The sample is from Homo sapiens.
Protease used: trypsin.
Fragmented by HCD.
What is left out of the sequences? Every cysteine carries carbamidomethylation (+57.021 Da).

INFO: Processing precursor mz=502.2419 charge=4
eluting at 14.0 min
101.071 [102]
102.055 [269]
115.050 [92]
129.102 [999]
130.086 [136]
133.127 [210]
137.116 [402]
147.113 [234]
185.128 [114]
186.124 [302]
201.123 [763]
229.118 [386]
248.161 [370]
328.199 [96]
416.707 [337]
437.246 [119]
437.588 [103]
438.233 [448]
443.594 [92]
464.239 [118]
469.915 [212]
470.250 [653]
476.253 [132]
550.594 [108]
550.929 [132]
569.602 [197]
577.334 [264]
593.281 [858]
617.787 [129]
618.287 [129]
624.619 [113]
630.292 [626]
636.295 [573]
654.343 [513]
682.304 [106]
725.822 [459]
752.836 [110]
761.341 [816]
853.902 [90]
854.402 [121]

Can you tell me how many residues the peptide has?
20 residues.

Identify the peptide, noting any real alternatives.
1. VEAGKASEDRGEAGGSQETK 99%

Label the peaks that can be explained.
101.07,imm. Q
102.06,imm. E
115.05,int. GG
129.10,y1-H2O
130.09,y1-NH3
147.11,y1
186.12,int. GK
201.12,a2
229.12,b2
248.16,y2
328.20,int. AGKA
550.59,y16+++
550.93,y16+++ isotope
569.60,y17+++
593.28,y18+++
617.79,y12++
618.29,y12++ isotope
636.30,y19+++
682.30,y13++
725.82,y14++
752.84,y15-NH3++
761.34,y15++
853.90,y17++
854.40,y17++ isotope

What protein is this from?
Rho GTPase-activating protein 30 (ARHGAP30, Q7Z6I6), residues 683 to 702.

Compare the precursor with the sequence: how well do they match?
The calculated m/z equals 502.2410; accordingly, the error equals +1.8 ppm.